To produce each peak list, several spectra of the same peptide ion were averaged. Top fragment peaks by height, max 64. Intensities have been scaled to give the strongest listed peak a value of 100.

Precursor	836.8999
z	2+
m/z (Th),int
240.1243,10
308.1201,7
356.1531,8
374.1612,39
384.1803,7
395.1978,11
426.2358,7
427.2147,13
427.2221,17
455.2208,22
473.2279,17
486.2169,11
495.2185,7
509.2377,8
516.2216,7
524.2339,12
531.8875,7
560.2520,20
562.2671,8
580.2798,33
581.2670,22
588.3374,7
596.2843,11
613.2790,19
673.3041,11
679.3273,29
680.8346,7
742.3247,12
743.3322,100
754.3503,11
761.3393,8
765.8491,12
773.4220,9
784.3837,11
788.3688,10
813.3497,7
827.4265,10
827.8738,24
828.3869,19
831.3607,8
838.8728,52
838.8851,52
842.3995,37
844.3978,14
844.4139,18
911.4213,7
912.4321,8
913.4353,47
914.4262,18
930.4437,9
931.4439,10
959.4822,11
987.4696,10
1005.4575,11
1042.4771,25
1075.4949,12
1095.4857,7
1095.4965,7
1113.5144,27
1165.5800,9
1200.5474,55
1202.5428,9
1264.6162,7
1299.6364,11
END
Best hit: AASGSVSAEAVYANYGR
Match confidence: secure, 99%
Close rivals: -
PTMs: none
Matched intensity: 56%
Bonds covered: 11 of 16
Residues whose order the peaks leave open: S3-S5, Y15-R17
Labelled peaks:
mz,ion
356.15,b5-H2O
374.16,b5
395.20,y3
455.22,b6-H2O
473.23,b6
509.24,y4
560.25,b7
580.28,y5
613.28,b8-H2O
742.32,b9-H2O
743.33,y6
765.85,y15(2+)
813.35,b10-H2O
827.87,precursor-H2O(2+)
828.39,precursor-H2O(2+) isotope
831.36,b10
842.40,y7
912.43,b11-H2O
913.44,y8
914.43,y8 isotope
930.44,b11
931.44,b11 isotope
1042.48,y9
1075.49,b12-H2O
1095.50,y10-H2O
1113.51,y10
1200.55,y11

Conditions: The sample was obtained from Zea mays. Fragmented by CID.